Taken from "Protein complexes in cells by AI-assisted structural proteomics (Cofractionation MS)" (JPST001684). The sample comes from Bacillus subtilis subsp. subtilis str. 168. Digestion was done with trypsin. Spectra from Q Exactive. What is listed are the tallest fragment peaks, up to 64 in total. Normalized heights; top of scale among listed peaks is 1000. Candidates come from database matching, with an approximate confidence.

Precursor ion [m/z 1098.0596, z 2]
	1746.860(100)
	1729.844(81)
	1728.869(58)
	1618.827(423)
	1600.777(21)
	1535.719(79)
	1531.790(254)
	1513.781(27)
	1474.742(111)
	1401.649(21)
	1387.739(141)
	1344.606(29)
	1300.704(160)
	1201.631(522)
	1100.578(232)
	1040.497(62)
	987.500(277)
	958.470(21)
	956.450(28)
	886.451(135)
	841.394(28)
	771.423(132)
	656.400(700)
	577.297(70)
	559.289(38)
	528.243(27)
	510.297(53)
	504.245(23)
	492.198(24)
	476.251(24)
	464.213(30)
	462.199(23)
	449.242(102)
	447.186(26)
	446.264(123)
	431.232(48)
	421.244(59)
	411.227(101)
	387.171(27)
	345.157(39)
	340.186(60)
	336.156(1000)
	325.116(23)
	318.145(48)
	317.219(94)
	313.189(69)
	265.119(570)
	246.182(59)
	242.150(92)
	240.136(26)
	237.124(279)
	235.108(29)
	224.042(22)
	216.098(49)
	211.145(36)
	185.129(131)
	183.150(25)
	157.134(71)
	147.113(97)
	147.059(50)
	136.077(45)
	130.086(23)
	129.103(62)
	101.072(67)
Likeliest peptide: TYALQSGSSVTLTDDPIEAVK
Confidence: 99%
PTMs: none | Monoisotopic mass: 2194.1005 Da | Precursor error: +1.9 ppm | Bonds covered: 17 of 20 | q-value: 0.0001 | Taxon: Bacillus subtilis | Precursor neutral mass: 2194.105 Da
Annotation: 101.072 imm(Q); 129.103 y1-H2O; 130.086 y1-NH3; 136.077 imm(Y); 147.113 y1; 157.134 AL-CO internal; 183.150 PI-CO internal; 185.129 AL internal; 211.145 PI internal; 216.098 QS internal; 235.108 YA internal; 237.124 a2; 242.150 LQ internal; 246.182 y2; 265.119 b2; 313.189 ALQ internal; 317.219 y3; 318.145 b3-H2O; 336.156 b3; 340.186 PIE internal; 411.227 PIEA internal; 421.244 a4; 431.232 b4-H2O; 446.264 y4; 449.242 b4; 476.251 YALQ internal; 559.289 b5-H2O; 577.297 b5; 656.400 y6; 771.423 y7; 886.451 y8; 987.500 y9; 1100.578 y10; 1201.631 y11; 1300.704 y12; 1387.739 y13; 1513.781 y15-H2O; 1531.790 y15; 1618.827 y16; 1728.869 y17-H2O; 1729.844 y17-NH3; 1746.860 y17